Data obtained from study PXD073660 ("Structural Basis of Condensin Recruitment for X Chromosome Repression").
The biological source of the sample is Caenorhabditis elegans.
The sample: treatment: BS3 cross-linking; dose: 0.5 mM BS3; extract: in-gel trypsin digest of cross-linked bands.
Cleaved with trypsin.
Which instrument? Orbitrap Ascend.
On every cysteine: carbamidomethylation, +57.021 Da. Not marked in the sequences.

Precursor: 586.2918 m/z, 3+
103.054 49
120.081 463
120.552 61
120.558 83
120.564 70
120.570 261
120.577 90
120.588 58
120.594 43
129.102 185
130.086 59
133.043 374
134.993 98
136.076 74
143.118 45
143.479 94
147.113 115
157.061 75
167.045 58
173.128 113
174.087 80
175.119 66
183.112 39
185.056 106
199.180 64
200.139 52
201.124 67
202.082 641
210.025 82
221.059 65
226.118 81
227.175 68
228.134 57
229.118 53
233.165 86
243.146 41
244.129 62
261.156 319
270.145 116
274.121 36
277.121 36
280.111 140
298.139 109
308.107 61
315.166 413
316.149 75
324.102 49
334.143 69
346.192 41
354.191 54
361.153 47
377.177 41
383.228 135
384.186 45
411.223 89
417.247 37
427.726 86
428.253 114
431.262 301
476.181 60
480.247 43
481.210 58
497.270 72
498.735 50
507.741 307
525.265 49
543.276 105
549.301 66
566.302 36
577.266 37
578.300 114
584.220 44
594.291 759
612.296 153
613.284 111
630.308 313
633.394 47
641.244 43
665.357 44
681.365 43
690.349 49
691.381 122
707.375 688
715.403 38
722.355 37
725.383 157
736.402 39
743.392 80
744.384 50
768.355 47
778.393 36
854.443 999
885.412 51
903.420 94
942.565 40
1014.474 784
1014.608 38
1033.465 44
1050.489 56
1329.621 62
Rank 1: SNILDSICFIM[Dioxidation]GINK, very likely
Modifications: dioxidation on M11; Chemical formula: C75H125N19O25S2; Calculated mass: 1755.8535 Da; Precursor error: +0.0 ppm; Cleavages seen: 12 of 14; Protein: Mitotic chromosome and X-chromosome-associated protein mix-1 (mix-1, Q09591); Protein positions: 39-53; Residues the ladder does not order: S1-N2, G12-I13
Peaks accounted for: 120.081 [imm. F]; 129.102 [y1-H2O]; 130.086 [y1-NH3]; 133.043 [imm. C(cam)]; 147.113 [y1]; 173.128 [int SI-CO]; 174.087 [a2]; 183.112 [int SI-H2O]; 185.056 [b2-NH3]; 199.180 [int IL-CO]; 200.139 [int NI-CO]; 201.124 [int SI]; 202.082 [b2]; 221.059 [int M[Dioxidation]G]; 227.175 [int IL]; 228.134 [int NI]; 229.118 [int LD]; 243.146 [y2-H2O]; 244.129 [y2-NH3]; 261.156 [y2]; 274.121 [int IC]; 277.121 [int IM[Dioxidation]]; 280.111 [int CF-CO]; 298.139 [b3-NH3]; 308.107 [int CF]; 315.166 [b3]; 316.149 [int LDS]; 334.143 [int IM[Dioxidation]G]; 354.191 [y6 2+]; 361.153 [int SIC]; 411.223 [b4-NH3]; 427.726 [y7 2+]; 428.253 [b4]; 431.262 [y4]; 476.181 [int DSIC]; 481.210 [int FIM[Dioxidation]G]; 507.741 [y8 2+]; 525.265 [b5-H2O]; 543.276 [b5]; 577.266 [y5-NH3]; 584.220 [int CFIM[Dioxidation]]; 594.291 [y5]; 612.296 [b6-H2O]; 613.284 [b6-NH3]; 630.308 [b6]; 690.349 [y6-NH3]; 707.375 [y6]; 715.403 [a7]; 725.383 [b7-H2O]; 743.392 [b7]; 778.393 [y13 2+]; 854.443 [y7]; 885.412 [b8-H2O]; 903.420 [b8]; 1014.474 [y8]; 1033.465 [b9-NH3]; 1050.489 [b9]; 1329.621 [y11]